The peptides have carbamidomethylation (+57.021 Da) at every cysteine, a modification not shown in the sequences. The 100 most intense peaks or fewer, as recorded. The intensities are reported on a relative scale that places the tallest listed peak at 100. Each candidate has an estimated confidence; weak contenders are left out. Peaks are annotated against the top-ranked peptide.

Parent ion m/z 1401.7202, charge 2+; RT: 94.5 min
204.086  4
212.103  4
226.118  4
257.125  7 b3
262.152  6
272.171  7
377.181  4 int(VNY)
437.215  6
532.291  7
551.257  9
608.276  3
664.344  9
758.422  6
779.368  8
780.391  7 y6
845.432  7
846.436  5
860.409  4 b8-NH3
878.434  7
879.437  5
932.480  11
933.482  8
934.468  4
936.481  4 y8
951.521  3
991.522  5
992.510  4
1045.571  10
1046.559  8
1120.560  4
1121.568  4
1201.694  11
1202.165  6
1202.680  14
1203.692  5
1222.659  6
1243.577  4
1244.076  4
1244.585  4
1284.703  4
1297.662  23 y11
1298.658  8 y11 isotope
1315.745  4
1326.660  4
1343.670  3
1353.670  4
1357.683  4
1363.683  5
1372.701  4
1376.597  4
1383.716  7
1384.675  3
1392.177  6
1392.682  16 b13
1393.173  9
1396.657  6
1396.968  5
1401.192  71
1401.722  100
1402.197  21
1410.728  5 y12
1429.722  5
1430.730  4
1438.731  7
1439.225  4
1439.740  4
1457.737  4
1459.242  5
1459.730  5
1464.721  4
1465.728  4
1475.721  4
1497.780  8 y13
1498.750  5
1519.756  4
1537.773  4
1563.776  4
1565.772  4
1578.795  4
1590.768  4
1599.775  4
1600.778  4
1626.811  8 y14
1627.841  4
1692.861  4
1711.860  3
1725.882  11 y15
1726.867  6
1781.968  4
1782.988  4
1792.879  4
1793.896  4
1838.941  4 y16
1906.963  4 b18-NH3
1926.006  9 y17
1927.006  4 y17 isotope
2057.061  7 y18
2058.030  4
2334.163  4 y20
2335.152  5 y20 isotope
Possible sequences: {"GQAIVNYMSIVESLPTYGVHYYAVK": "99%"}
PTMs: none | Theoretical neutral mass: 2801.4098 Da | Intensity explained: 19% | Bonds covered: 12 of 24 | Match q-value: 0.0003 | Protein: FERM domain-containing protein 4A (FRMD4A, Q9P2Q2) | Location: 200-224 | Precursor neutral mass: 2801.426 Da | Stretches of unproven order: G1-A3, I4-V5, N6-Y7, P15-Y17, G18-V19, H20-K25

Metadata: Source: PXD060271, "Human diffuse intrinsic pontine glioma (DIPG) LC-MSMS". Material from Homo sapiens was analysed. Experimental condition: material: cells; extract: anti-Flag immunoprecipitation. The digest was prepared with trypsin. Peptides were fragmented with HCD and the spectra were recorded on Q Exactive HF.